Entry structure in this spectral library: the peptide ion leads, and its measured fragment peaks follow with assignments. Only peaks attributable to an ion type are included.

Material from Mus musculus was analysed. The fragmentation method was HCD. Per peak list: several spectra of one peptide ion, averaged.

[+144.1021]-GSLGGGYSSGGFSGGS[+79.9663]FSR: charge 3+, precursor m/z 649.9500
#1 112.087 [4] imm(R-NH3)
#2 120.081 [100] imm(F)
#3 136.076 [67] imm(Y)
#4 145.061 [7] SG internal
#5 145.109 [10] intact tag
#6 157.061 [6] SS-H2O internal
#7 175.070 [4] SS internal
#8 175.119 [23] y1
#9 177.102 [10] GF-CO internal
#10 202.083 [6] SGG internal
#11 202.128 [4] b1
#12 205.097 [4] GF internal
#13 207.111 [5] FS-CO internal
#14 235.109 [4] FS internal
#15 262.151 [7] y2
#16 289.162 [9] b2
#17 340.162 [2] y7-H3PO4(2+)
#18 374.251 [11] a3
#19 402.245 [16] b3
#20 409.221 [7] y3
#21 459.261 [12] b4
#22 478.242 [5] y4-H3PO4
#23 516.289 [18] b5
#24 535.262 [18] y5-H3PO4
#25 545.314 [5] a6
#26 573.310 [80] b6
#27 592.284 [55] y6-H3PO4
#28 679.316 [69] y7-H3PO4
#29 690.265 [10] y6
#30 708.378 [22] a7
#31 736.373 [33] b7
#32 777.291 [15] y7
#33 795.404 [3] a8
#34 805.399 [13] b8-H2O
#35 823.411 [10] b8
#36 826.386 [14] y8-H3PO4
#37 883.407 [17] y9-H3PO4
#38 892.435 [4] b9-H2O
#39 893.425 [2] b9-H2O isotope
#40 910.423 [2] b9
#41 924.346 [2] y8
#42 940.427 [18] y10-H3PO4
#43 949.454 [3] b10-H2O
#44 967.455 [4] b10
#45 1024.479 [19] b11
#46 1027.462 [10] y11-H3PO4
#47 1038.397 [3] y10
#48 1114.477 [5] y12-H3PO4
Conf.: 98%